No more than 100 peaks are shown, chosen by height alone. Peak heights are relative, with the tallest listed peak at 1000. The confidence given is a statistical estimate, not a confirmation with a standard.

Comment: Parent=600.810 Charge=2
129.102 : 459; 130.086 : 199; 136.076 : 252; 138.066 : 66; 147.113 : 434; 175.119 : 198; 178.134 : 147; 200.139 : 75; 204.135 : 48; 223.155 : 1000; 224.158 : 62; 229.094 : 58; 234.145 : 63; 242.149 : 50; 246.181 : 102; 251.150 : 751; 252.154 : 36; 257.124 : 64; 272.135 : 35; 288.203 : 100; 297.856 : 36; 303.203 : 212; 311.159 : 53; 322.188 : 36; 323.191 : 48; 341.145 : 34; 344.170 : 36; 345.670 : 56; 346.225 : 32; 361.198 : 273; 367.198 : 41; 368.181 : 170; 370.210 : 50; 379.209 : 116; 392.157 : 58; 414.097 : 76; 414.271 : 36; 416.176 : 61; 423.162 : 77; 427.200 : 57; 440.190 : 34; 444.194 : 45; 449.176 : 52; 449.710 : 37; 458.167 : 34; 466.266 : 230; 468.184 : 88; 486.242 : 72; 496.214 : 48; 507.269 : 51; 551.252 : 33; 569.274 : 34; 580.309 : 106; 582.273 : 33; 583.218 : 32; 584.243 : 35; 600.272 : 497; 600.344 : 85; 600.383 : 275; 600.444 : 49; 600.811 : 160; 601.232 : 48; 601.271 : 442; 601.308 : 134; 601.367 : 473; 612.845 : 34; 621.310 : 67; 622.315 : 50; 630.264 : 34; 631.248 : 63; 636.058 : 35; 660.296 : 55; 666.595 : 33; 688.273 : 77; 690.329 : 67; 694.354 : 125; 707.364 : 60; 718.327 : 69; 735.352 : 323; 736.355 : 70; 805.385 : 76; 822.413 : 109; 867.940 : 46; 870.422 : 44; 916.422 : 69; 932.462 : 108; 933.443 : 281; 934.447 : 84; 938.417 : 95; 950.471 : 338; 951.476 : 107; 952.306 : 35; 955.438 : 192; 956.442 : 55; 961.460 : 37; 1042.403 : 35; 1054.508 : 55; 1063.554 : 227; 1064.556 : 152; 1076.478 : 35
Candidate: HLQQNNYGVK (99%)
Formula: C52H81N17O16; Calculated monoisotopic mass: 1199.6047 Da; Explained intensity: 63%; Backbone bonds with an ion: 9 of 9; From protein: Activity-dependent neuroprotector homeobox protein (ADNP, Q9H2P0); Neutral mass: 1199.605 Da
Annotated peaks:
223.155	a(2)
251.150	b(2)
129.102	y(1)-H2O
147.113	y(1)
950.471	y(8)
735.352	b(6)
933.443	y(8)-NH3
361.198	b(3)-H2O
136.076	immonium Y
466.266	y(4)
1063.554	y(9)
303.203	y(3)
130.086	y(1)-NH3
955.438	b(8)
368.181	b(6)²⁺
600.811	prec²⁺
1064.556	y(9) isotope
601.308	prec²⁺ isotope
694.354	y(6)
379.209	b(3)
822.413	y(7)
951.476	y(8) isotope
580.309	y(5)
246.181	y(2)
938.417	b(8)-NH3
934.447	y(8)-NH3 isotope
805.385	y(7)-NH3
736.355	b(6) isotope
718.327	b(6)-NH3
621.310	b(5)
257.124	internal QQ
224.158	a(2) isotope
229.094	internal NN
392.157	internal NNY
1054.508	b(9)
956.442	b(8) isotope
311.159	b(5)²⁺
449.176	internal NNYG
507.269	b(4)
622.315	b(5) isotope
242.149	internal LQ
370.210	internal LQQ
449.710	b(7)²⁺
252.154	b(2) isotope

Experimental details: Organism of origin: Homo sapiens. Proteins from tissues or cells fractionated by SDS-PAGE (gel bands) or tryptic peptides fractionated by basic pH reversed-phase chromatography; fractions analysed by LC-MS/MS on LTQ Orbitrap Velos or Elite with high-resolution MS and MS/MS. Conditions of this sample: clinical group: histologically normal; time: fetal; material: ovary; extract: basic reversed-phase peptide fractionation; method: basic reversed-phase fractionation, LTQ Orbitrap Elite; fraction: 19. Fragmentation = HCD.